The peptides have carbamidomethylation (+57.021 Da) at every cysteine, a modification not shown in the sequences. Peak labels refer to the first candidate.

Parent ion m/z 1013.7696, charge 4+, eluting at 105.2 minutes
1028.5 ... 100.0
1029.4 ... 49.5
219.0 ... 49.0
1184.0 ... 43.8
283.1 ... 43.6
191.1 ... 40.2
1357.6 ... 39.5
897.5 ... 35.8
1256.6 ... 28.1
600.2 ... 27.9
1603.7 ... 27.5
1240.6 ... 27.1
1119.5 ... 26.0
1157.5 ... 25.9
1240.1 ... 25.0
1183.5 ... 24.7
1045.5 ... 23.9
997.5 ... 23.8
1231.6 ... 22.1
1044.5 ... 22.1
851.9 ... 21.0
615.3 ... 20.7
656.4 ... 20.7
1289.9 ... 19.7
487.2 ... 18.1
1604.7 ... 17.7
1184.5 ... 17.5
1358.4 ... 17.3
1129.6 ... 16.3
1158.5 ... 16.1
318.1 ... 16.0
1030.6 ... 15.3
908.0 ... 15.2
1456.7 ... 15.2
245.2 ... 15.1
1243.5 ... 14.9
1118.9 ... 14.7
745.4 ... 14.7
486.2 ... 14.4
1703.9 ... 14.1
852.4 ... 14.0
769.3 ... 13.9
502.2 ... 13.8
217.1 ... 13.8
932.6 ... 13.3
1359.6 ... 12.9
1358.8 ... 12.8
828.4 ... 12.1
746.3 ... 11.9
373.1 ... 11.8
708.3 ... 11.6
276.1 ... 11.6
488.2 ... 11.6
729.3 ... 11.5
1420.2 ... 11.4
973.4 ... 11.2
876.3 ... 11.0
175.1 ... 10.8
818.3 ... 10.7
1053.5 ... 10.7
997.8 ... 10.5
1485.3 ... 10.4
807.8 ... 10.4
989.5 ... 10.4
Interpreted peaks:
| m/z | ion |
|---|---|
| 175.1 | y1 +R |
| 818.3 | y6 |
| 1028.5 | y8 +PI |
| 1243.5 | y10 +SK |
| 1357.6 | y11 +N |
| 1456.7 | y12 +V |
| 1603.7 | y13 +F |
| 851.9 | y14²⁺ +V |
| 997.5 | y16²⁺ +YQ |
| 1118.9 | y18²⁺ +NE |
| 1184.0 | y19²⁺ +E |
| 1240.6 | y20²⁺ +L |
| 1420.2 | y23²⁺ +FLV |
| 989.5 | y24³⁺ +Q |
| 219.0 | b2 +AF |
| 318.1 | b3 +V |
| 600.2 | b6 +PGQ |
| 973.4 | b9 +PFE |
| 487.2 | b9²⁺ |
| 191.1 | a2 |
| 1289.9 | y21²⁺ or b22-H2O²⁺ |
| 1029.4 | y8 isotope |
| 1358.4 | y11 isotope |
Proposed peptide: AFVPGQPFELQFLVLENEYQVFVNSKPICQFAHR [99%]
Monoisotopic mass: 4051.0455 Da; Share of listed intensity explained: 47%; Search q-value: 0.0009; Specificity: one end was not made by the enzyme; Stretches of unproven order: A1-F2, P4-Q6, P7-E9, F12-V14, N17-E18, Y19-Q20, S25-K26, P27-I28, C29-H33

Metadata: enzyme=trypsin. Fragmentation | HCD. MS2 resolution: low (0.5 m/z tolerance).